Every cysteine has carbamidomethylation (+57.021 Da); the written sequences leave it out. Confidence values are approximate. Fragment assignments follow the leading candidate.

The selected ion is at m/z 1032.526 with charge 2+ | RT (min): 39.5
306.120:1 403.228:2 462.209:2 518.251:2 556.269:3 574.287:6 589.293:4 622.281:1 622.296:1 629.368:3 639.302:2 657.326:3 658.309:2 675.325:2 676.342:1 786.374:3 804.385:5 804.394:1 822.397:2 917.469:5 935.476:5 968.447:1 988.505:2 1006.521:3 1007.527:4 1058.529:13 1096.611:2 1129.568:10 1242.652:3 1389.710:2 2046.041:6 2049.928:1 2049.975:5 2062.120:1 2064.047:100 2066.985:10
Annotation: 629.368 (y7), 1096.611 (y12), 306.120 (b3 +[-17.0265]-QGH), 462.209 (b5 +VG), 676.342 (b7 +LT), 968.447 (b9 +YE), 2064.047 (parent)
Rank 1: [-17.0265]-QGHVGLTYEPALADGALAAAR
Match confidence: fairly confident
Next best: none
Modified residues: cyclisation to pyroglutamate on the N-terminus | Monoisotopic mass: 2063.0436 Da | Bonds covered: 5 of 20 | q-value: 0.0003 | Source protein: Carboxypeptidase G2 (CCNA_01677, A0A0H3C8N3) | Protein's organism: Caulobacter vibrioides | Observed mass: 2063.037 Da | Order taken from the database: Q1-H3, V4-G5, L6-T7, Y8-E9, P10-D14, G15-R21

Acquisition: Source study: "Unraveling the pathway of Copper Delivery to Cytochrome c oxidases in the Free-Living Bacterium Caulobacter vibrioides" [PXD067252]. This sample is of Caulobacter vibrioides NA1000 origin. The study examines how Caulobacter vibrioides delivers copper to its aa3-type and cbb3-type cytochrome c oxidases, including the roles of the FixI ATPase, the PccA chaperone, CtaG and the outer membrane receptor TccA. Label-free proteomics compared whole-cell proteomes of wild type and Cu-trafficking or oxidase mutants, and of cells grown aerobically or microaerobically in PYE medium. Washed cell pellets lysed by pressure disruption with 0.01% SDS; FASP with DTT/iodoacetamide and overnight trypsin digestion; nanoElute C18 25 cm nano-LC coupled to timsTOF Pro, DDA-PASEF, Mascot search. Digestion protease: trypsin. The measurements were made on timsTOF Pro.